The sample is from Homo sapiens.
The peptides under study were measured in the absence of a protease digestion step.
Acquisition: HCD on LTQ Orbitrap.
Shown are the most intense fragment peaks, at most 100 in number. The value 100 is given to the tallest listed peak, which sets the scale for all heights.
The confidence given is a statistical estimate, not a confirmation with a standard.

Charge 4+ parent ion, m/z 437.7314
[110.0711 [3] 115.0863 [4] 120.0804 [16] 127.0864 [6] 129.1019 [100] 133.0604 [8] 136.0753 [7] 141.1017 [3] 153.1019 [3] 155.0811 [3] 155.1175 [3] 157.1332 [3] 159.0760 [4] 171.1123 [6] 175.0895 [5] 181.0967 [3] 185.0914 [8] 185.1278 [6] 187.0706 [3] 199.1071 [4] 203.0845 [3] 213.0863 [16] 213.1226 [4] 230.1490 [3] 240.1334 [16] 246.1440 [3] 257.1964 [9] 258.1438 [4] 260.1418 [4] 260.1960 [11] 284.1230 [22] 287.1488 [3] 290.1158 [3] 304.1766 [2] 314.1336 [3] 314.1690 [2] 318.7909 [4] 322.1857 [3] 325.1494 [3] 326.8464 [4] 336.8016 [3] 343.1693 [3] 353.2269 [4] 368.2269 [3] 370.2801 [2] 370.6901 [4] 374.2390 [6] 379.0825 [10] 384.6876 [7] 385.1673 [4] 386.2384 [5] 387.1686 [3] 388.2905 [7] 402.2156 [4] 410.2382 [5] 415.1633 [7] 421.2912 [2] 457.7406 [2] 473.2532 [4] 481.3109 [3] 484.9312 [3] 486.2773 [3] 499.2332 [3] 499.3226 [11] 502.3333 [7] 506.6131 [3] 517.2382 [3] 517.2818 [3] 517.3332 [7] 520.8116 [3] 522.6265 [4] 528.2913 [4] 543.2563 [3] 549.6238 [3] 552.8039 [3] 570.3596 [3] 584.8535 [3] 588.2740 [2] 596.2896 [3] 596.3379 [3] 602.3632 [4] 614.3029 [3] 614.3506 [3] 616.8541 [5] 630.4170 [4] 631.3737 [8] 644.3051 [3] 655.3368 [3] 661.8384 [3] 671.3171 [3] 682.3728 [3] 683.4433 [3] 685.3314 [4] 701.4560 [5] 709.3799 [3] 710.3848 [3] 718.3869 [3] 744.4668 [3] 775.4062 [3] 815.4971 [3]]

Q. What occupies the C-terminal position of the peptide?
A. That is asparagine (N).

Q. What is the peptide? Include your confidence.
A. TPDAMKAAM[+15.9949]ALEKKLN (very strong)

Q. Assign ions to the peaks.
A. {"y1": 133.0604, "a2": 171.1123, "b2-H2O": 181.0967, "b2": 199.1071, "y2": 246.1440, "b3": 314.1336, "y3": 374.2390, "b8-H2O^2+": 384.6876, "b4": 385.1673, "y8-NH3^2+": 473.2532, "y4": 502.3333, "y15^3+": 549.6238, "y10^2+": 552.8039, "y11-CH4SO^2+": 584.8535, "y5-NH3": 614.3506, "y11^2+": 616.8541, "y5": 631.3737, "b6": 644.3051, "y12^2+": 682.3728, "y13-NH3^2+": 709.3799, "y14^2+": 775.4062, "y7": 815.4971}